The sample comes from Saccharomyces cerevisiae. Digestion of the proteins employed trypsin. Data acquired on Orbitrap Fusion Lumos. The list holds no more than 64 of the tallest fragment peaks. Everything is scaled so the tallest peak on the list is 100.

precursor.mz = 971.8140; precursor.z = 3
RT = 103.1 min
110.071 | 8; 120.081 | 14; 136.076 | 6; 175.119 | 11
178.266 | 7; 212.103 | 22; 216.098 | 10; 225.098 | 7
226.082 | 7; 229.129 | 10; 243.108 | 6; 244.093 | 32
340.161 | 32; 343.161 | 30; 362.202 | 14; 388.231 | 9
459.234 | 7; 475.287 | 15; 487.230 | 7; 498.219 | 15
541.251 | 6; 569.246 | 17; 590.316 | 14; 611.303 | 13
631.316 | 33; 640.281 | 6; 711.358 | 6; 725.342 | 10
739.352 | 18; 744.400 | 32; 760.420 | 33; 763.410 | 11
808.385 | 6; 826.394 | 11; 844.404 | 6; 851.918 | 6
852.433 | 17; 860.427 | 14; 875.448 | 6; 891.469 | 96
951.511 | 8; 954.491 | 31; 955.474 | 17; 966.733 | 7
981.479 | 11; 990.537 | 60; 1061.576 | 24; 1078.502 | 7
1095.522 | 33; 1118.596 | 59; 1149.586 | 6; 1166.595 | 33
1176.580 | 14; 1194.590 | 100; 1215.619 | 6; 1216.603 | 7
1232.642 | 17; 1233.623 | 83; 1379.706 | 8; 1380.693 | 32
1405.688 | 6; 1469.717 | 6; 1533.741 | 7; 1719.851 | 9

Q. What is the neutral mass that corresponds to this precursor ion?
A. 2912.420 Da. Working: subtract the proton mass 1.00728 from the m/z, then multiply by 3.

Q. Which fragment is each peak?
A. imm(H) 110.071, imm(F) 120.081, y1 175.119, internal PN 212.103, a2 216.098, b2-H2O 226.082, internal NGA 243.108, b2 244.093, b3 343.161, y3 388.231, y5 631.316, y6 744.400, b7 763.410, y15-NH3²⁺ 851.918, y15²⁺ 860.427, y7 891.469, b8 981.479, y8 990.537, y9 1061.576, b10-NH3 1078.502, b10 1095.522, y10 1118.596, a11 1166.595, b11-H2O 1176.580, b11 1194.590, y11-NH3 1215.619, y11 1232.642, y12 1379.706, b13 1405.688, y15 1719.851

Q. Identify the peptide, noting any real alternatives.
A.
1. NEVIGIHW[Dioxidation]GGVPNEFNGAVFINENVR (probable, 90%)